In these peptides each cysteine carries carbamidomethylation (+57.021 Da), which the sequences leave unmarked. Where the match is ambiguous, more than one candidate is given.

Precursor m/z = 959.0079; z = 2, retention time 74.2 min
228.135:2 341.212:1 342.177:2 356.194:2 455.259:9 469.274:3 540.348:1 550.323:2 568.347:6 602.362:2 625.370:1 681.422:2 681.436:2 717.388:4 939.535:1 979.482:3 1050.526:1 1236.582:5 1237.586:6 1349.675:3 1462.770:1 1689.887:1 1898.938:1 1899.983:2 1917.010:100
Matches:
* VQNLLIGEAFDDLREGK | 99%
Mods: none
Share of listed intensity explained: 93%
Bond coverage: 9 of 16
Source protein: DUF4292 domain-containing protein (SAMN05444388_101880, A0A1M5HJ96)
Location: 135-151
Protein's organism: Flavobacterium johnsoniae
Neutral mass: 1916.001 Da
Order not fixed by the main ion series: V1-Q2, G7-E8, F10-D11, L13-K17
Labelled peaks: 1917.010: precursor, 455.259: b4, 568.347: b5, 1237.586: y11 13C, 1236.582: y11, 717.388: y6, 1349.675: y12, 469.274: QNLL internal, 979.482: y8, 602.362: y5, 342.177: b3, 681.436: b6, 356.194: QNL internal, 228.135: b2, 1689.887: y15, 1050.526: y9, 540.348: a5, 1462.770: y13

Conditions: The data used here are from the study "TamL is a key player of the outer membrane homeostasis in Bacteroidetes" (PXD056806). Sample source (organism): Flavobacterium johnsoniae. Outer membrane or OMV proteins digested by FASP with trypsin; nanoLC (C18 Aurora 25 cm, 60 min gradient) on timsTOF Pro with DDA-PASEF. Experimental condition: medium: CYE medium. The digesting enzyme was trypsin. The mass spectrometer used for acquisition was timsTOF Pro.